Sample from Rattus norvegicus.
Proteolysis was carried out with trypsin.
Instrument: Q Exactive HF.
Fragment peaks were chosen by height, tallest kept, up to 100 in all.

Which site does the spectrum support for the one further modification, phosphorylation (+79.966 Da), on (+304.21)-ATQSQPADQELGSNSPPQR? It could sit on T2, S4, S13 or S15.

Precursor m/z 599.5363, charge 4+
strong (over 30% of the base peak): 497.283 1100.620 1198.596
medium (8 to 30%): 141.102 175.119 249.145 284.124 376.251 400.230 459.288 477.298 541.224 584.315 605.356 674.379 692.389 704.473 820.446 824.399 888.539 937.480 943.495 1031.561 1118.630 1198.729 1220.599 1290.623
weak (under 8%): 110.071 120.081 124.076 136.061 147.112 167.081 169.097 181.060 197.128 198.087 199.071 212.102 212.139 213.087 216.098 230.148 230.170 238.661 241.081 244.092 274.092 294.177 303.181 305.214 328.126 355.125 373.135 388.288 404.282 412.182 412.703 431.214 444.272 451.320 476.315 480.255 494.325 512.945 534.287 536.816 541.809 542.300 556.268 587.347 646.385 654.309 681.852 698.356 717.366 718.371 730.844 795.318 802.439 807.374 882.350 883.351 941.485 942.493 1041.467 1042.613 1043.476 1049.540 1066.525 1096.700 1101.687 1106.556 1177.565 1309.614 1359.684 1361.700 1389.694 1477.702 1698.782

Putting the modification on S13 matches y(5) at 584.315 and y(6) at 698.356; putting it on S15 does not. The observation of b(4) at 692.389 and b(5) at 820.446 is consistent with S13 and inconsistent with S4. Compatible with b(2) at 477.298, b(3) at 605.356 and b(5) at 820.446: S13. Not compatible: T2. The site is S13: (+304.21)-ATQSQPADQELGS(+79.97)NSPPQR.

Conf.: very strong, 98%
Marked peaks: 175.119: y(1) | 303.181: y(2) | 400.230: y(3) | 497.283: y(4) | 249.145: y(4)²⁺ | 584.315: y(5) | 698.356: y(6) | 376.251: b(1) | 477.298: b(2) | 605.356: b(3) | 692.389: b(4) | 820.446: b(5) | 480.255: y(4)-NH3 | 824.399: y(8)-H3PO4 | 412.703: y(8)-H3PO4²⁺ | 937.480: y(9)-H3PO4 | 1066.525: y(10)-H3PO4 | 1309.614: y(12)-H3PO4 | 1477.702: y(14)-H3PO4 | 459.288: b(2)-H2O | 587.347: b(3)-H2O | 674.379: b(4)-H2O | 802.439: b(5)-H2O | 284.124: PAD internal | 355.125: DQE-H2O internal | 373.135: DQE internal | 412.182: QPAD internal | 541.224: PADQE internal | 654.309: PADQEL internal | 305.214: intact tag